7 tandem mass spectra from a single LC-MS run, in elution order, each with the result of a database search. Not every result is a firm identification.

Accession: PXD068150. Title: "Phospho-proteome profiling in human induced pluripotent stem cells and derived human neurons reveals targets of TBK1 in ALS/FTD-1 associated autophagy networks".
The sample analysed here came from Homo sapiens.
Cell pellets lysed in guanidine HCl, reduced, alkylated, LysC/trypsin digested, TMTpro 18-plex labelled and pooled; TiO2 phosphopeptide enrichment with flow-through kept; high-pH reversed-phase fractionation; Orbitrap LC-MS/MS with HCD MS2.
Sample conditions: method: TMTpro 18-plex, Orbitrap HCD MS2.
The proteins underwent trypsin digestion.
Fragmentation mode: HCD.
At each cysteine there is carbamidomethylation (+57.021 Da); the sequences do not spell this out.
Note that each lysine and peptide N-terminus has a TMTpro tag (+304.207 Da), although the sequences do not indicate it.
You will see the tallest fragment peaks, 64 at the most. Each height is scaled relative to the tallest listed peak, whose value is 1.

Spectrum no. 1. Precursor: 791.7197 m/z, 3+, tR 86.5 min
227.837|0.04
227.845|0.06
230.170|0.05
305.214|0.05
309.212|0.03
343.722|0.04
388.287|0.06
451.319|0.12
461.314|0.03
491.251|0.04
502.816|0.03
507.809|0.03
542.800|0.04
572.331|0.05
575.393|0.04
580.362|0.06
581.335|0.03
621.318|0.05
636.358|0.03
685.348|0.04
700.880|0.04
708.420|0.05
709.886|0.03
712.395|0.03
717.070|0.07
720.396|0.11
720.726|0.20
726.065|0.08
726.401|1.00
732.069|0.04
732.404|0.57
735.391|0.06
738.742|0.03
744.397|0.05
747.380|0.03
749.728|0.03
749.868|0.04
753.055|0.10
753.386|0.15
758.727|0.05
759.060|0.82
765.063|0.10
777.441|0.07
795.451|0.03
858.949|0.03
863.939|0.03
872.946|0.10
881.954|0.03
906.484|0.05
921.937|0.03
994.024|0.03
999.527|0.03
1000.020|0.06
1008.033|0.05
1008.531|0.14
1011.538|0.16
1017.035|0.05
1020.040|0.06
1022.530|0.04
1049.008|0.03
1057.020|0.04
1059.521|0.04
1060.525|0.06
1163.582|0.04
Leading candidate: RRS[+79.9663]QSIEQES[+79.9663]QEK
ID confidence: good
Alternatives: RRSQS[+79.9663]IEQES[+79.9663]QEK [speculative]
Too few site-determining ions to place the modification firmly.
Protein match: Pre-mRNA-splicing factor 38B (PRPF38B, Q5VTL8)
Precursor neutral mass: 2372.137 Da
Peak annotations (top candidate): 759.060 is p-H3PO4^3+; 451.319 is y1; 777.441 is y4-H3PO4; 580.362 is y2; 305.214 is tag ion; 906.484 is y5-H3PO4; 572.331 is b7-H3PO4^2+; 708.420 is y3; 621.318 is b7^2+; 749.868 is b9^2+; 700.880 is b9-H3PO4^2+; 685.348 is b8^2+; 491.251 is b5-H2O^2+; 1163.582 is y7-H3PO4; 343.722 is b3-H3PO4^2+; 507.809 is b6-H3PO4^2+; 636.358 is b8-H3PO4^2+; 309.212 is b2^2+; 461.314 is b1

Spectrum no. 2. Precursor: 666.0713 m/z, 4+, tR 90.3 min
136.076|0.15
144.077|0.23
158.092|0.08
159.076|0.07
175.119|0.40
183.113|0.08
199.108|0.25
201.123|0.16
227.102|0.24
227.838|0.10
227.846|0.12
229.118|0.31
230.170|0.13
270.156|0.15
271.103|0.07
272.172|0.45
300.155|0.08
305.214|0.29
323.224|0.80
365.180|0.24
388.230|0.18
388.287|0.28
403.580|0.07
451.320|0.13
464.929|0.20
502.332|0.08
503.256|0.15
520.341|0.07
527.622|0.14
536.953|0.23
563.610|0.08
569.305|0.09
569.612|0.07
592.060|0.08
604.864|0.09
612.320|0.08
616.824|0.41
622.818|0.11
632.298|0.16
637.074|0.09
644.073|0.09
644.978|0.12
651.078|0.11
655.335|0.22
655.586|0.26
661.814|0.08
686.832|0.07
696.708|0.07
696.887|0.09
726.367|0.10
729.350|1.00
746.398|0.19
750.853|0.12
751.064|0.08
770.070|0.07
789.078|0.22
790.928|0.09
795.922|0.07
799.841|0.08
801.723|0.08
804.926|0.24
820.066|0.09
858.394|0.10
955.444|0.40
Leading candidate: RKAEDS[+79.9663]DSEPEPEDNVR
ID confidence: good
Alternatives: RKAEDSDS[+79.9663]EPEPEDNVR [speculative]
Too few site-determining ions to place the modification firmly.
Protein match: 5'-3' exoribonuclease 2 (XRN2, Q9H0D6)
Precursor neutral mass: 2660.256 Da
Peak annotations (top candidate): 729.350 is y6; 955.444 is y8; 175.119 is y1; 305.214 is tag ion; 365.180 is y6^2+; 804.926 is b9-H3PO4^2+; 388.230 is y3; 632.298 is y5; 503.256 is y4; 644.978 is b11^3+; 858.394 is y7; 696.887 is b7-H3PO4^2+; 604.864 is b5^2+; 158.092 is y1-NH3; 661.814 is p-NH3^4+; 569.612 is b9^3+; 403.580 is b5^3+

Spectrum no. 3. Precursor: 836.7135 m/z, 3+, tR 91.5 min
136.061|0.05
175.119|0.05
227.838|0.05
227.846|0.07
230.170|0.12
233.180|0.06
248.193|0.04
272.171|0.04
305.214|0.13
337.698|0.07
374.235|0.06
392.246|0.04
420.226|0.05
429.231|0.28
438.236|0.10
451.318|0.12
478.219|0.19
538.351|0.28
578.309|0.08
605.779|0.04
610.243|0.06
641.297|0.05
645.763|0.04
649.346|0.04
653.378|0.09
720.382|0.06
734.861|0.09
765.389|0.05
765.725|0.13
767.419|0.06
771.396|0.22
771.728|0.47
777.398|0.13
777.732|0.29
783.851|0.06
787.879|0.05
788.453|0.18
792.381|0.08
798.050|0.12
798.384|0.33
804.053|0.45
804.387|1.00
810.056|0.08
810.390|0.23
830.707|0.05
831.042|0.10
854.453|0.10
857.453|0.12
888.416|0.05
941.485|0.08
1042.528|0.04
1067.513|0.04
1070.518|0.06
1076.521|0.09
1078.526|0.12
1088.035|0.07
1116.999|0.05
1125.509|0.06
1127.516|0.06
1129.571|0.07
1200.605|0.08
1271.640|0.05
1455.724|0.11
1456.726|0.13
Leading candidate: SS[+79.9663]GRNS[+79.9663]PSAASTSSNDSK
ID confidence: fair
Alternatives: S[+79.9663]SGRNS[+79.9663]PSAASTSSNDSK [speculative]
Too few site-determining ions to place the modification firmly.
Protein match: Arginine-glutamic acid dipeptide repeats protein (RERE, Q9P2R6)
Precursor neutral mass: 2507.119 Da
Peak annotations (top candidate): 804.387 is p-H3PO4^3+ iso1; 804.053 is p-H3PO4^3+; 538.351 is y2; 478.219 is b6-H3PO4^2+; 305.214 is tag ion; 1456.726 is y12 iso1; 451.318 is y1; 1455.724 is y12; 854.453 is y5; 831.042 is p-NH3^3+; 653.378 is y3; 941.485 is y6; 1200.605 is y9; 1129.571 is y8; 337.698 is b4-H3PO4^2+; 767.419 is y4; 610.243 is b8-H2O^2+; 1271.640 is y10; 830.707 is p-H2O^3+; 641.297 is b10-H3PO4^2+; 392.246 is b1; 645.763 is b9-H2O^2+; 605.779 is b9-H3PO4^2+; 1042.528 is y7

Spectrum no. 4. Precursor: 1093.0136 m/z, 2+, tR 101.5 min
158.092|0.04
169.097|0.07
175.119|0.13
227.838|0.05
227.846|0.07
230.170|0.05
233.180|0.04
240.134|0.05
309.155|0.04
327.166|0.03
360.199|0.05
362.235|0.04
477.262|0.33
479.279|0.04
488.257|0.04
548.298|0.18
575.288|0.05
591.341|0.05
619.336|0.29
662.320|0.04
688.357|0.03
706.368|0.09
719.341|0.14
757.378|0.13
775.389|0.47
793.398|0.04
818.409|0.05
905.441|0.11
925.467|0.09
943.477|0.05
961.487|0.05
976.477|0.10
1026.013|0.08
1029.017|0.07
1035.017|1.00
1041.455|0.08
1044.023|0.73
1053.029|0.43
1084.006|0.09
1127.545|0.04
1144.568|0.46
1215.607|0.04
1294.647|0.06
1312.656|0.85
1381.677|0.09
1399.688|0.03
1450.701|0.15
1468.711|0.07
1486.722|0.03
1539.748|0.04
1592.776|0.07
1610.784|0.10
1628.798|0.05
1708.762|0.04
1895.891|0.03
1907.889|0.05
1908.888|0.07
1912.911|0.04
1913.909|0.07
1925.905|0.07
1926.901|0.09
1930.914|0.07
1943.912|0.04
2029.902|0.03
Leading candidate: GDAASS[+79.9663]PAPAASVGSSQGGAR
ID confidence: firm
Alternatives: -
Protein match: Chromosome transmission fidelity protein 18 homolog (CHTF18, Q8WVB6)
Precursor neutral mass: 2184.013 Da
Peak annotations: 1312.656 is y15; 1044.023 is p-H3PO4^2+; 775.389 is b6-H3PO4; 1144.568 is y13; 477.262 is b2; 619.336 is b4; 548.298 is b3; 719.341 is y8; 175.119 is y1; 905.441 is y10; 1610.784 is y19-H3PO4; 976.477 is y11; 706.368 is b5; 1381.677 is y16-H3PO4; 1084.006 is p-H2O^2+; 1041.455 is b8; 1913.909 is b20-H3PO4 iso1; 1468.711 is y17-H3PO4; 169.097 is int(PA); 1294.647 is y15-H2O; 818.409 is y9; 943.477 is b8-H3PO4; 575.288 is y6; 591.341 is a4; 240.134 is int(APA); 360.199 is y4; 1708.762 is y19; 1215.607 is y14; 1127.545 is y13-NH3; 1912.911 is b20-H3PO4; 362.235 is b1; 662.320 is y7; 158.092 is y1-NH3; 1539.748 is y18-H3PO4; 488.257 is y5; 688.357 is b5-H2O; 327.166 is int(PAAS)

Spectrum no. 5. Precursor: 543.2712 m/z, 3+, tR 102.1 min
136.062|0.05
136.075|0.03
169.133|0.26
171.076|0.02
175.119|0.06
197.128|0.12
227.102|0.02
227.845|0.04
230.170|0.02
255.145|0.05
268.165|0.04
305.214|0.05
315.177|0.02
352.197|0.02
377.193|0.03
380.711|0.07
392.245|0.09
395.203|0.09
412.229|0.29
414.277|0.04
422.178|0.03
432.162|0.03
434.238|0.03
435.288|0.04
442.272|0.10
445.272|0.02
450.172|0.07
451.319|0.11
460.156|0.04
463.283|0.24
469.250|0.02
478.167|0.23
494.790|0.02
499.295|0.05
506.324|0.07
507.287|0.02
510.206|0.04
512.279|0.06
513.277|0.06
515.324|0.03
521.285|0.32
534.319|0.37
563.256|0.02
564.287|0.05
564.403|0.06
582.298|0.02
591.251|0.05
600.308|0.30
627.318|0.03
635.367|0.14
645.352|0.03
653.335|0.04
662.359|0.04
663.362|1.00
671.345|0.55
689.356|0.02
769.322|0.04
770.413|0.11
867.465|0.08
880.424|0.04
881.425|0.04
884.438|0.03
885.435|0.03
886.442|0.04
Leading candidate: SAAEPVASTPAS[+79.9663]R
ID confidence: firm
Alternatives: -
Protein match: Casein kinase I isoform epsilon (CSNK1E, P49674)
Precursor neutral mass: 1626.792 Da
Peak annotations: 663.362 is b4; 671.345 is y7-H3PO4; 534.319 is b3; 600.308 is y6-H3PO4; 412.229 is y4-H3PO4; 169.133 is int(PV-CO); 463.283 is b2; 635.367 is a4; 197.128 is int(PV); 770.413 is y8-H3PO4; 392.245 is b1; 867.465 is y9-H3PO4; 506.324 is a3; 513.277 is y5-H3PO4; 175.119 is y1; 305.214 is tag ion; 769.322 is y7; 510.206 is y4; 268.165 is int(PVA); 435.288 is a2; 434.238 is y9-H3PO4^2+; 645.352 is b4-H2O; 445.272 is b2-H2O; 315.177 is y3-H3PO4; 227.102 is int(EP)

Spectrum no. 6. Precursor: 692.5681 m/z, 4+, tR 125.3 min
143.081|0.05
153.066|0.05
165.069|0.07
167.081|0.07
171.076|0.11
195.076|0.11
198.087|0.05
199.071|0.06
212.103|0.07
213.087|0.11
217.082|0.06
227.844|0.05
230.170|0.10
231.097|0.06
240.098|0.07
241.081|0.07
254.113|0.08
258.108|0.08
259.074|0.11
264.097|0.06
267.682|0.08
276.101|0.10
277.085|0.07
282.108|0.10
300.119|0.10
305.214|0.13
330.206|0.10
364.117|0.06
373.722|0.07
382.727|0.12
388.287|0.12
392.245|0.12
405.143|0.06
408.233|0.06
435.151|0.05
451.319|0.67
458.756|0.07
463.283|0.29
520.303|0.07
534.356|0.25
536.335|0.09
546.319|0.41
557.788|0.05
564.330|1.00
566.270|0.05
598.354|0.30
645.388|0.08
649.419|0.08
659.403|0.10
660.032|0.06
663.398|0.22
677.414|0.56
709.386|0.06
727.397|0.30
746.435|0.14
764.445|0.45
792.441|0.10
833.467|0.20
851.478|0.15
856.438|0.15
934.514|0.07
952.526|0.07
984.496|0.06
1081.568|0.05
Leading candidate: SATLSSTES[+79.9663]TASEM[+15.9949]QEEM[+15.9949]K
ID confidence: tentative
Alternatives: SATLSSTESTAS[+79.9663]EM[+15.9949]QEEM[+15.9949]K [speculative]; SATLSSTEST[+79.9663]ASEM[+15.9949]QEEM[+15.9949]K [speculative]
Too few site-determining ions to place the modification firmly.
Protein match: A-kinase anchor protein 12 (AKAP12, Q02952)
Precursor neutral mass: 2766.243 Da
Peak annotations (top candidate): 564.330 is b3; 451.319 is y1; 677.414 is b4; 764.445 is b5; 546.319 is b3-H2O; 598.354 is y2; 727.397 is y3; 463.283 is b2; 534.356 is y2-CH4SO; 663.398 is y3-CH4SO; 833.467 is b6-H2O; 856.438 is y4; 851.478 is b6; 746.435 is b5-H2O; 305.214 is tag ion; 392.245 is b1; 259.074 is int(EM[+15.9949]-H2O); 213.087 is int(TE-H2O); 792.441 is y4-CH4SO; 276.101 is int(M[+15.9949]Q); 659.403 is b4-H2O; 536.335 is a3; 649.419 is a4; 258.108 is int(QE); 934.514 is b7-H2O; 952.526 is b7; 240.098 is int(QE-H2O); 277.085 is int(EM[+15.9949]); 984.496 is y5; 709.386 is y3-H2O; 199.071 is int(SE-H2O); 231.097 is int(TE); 364.117 is int(SEM[+15.9949]); 405.143 is int(EM[+15.9949]Q); 217.082 is int(SE); 566.270 is y6^2+; 1081.568 is b8; 435.151 is int(ASEM[+15.9949])

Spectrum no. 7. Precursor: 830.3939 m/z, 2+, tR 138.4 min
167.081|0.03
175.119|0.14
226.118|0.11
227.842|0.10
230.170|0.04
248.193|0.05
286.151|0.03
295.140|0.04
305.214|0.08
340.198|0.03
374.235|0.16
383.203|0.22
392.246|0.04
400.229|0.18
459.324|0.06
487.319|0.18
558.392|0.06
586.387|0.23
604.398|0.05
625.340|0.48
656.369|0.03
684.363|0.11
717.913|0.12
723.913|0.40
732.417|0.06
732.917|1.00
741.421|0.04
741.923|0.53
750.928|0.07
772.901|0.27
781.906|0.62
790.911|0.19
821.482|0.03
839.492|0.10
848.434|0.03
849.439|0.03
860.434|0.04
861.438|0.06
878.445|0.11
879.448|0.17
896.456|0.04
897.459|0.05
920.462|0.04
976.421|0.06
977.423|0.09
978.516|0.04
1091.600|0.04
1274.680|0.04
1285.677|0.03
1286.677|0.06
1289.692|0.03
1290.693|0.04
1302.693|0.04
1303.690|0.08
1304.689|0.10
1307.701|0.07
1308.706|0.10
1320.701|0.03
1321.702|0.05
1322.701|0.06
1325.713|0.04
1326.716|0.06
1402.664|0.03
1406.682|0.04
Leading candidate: S[+79.9663]IVPSS[+79.9663]PQPQR
ID confidence: good
Alternatives: S[+79.9663]IVPS[+79.9663]SPQPQR [speculative]
Too few site-determining ions to place the modification firmly.
Protein match: Stromal interaction molecule 2 (STIM2, Q9P246)
Precursor neutral mass: 1658.773 Da
Peak annotations (top candidate): 625.340 is y5; 586.387 is b3-H3PO4; 383.203 is y3-NH3; 487.319 is b2-H3PO4; 400.229 is y3; 175.119 is y1; 684.363 is b3; 878.445 is y8-H3PO4; 305.214 is tag ion; 976.421 is y8; 656.369 is a3; 286.151 is y2-NH3